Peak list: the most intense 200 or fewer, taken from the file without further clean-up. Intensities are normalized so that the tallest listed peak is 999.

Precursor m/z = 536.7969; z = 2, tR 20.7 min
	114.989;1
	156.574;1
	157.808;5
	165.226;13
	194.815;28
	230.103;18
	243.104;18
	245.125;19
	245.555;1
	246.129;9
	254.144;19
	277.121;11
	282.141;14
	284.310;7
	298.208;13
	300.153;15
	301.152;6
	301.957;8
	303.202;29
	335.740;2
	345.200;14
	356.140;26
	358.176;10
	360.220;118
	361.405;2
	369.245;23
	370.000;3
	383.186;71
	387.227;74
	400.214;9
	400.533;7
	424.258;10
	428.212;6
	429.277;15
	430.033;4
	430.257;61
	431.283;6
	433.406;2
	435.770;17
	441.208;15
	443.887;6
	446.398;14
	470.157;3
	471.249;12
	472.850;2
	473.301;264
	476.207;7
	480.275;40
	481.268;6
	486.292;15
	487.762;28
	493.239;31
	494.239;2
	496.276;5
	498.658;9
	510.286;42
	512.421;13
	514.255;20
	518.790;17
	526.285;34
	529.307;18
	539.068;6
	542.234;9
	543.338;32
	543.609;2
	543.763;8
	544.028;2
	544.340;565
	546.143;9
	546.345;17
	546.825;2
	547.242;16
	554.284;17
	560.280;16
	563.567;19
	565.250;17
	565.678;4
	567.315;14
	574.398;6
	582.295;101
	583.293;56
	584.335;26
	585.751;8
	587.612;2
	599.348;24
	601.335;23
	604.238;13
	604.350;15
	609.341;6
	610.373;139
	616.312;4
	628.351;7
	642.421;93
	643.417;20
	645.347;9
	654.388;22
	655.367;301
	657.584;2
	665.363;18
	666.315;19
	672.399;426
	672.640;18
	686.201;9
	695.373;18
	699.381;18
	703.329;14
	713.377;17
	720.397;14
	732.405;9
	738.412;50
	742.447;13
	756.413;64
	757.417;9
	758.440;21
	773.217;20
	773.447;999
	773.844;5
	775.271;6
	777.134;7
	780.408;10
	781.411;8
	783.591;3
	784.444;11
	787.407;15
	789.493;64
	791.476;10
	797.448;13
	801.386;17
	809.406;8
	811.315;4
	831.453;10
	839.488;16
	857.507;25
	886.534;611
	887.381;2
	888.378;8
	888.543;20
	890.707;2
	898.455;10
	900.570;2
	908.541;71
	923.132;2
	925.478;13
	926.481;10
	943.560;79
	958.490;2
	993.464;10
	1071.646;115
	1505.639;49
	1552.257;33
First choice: EGITQAIGGVK, probability 99%
Molecular formula: C46H81N13O16 | Precursor error: -12.3 ppm | Cleavages seen: 8 of 10 | Protein: Tail specific protease domain-containing protein (PDIGIT_LOCUS8955, A0A9W4UJK1) | Protein positions: 583-593 | Residues whose order the peaks leave open: G9-K11
Peak annotations: 303.202 y3, 360.220 y4, 473.301 y5, 544.340 y6, 672.399 y7, 773.447 y8, 387.227 y8^2+, 886.534 y9, 943.560 y10, 300.153 b3, 713.377 b7, 655.367 y7-17, 756.413 y8-17, 282.141 b3-18, 383.186 b4-18, 695.373 b7-18, 809.406 b9-18, 400.214 internal GITQ, 757.417 y8-17 iso1

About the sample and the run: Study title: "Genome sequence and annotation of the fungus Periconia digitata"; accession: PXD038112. Biological source: Periconia digitata. Sample details: strain: Y3 (CNCM I-4278); material: mycelium. The protease here was trypsin. Acquisition instrument: timsTOF Pro.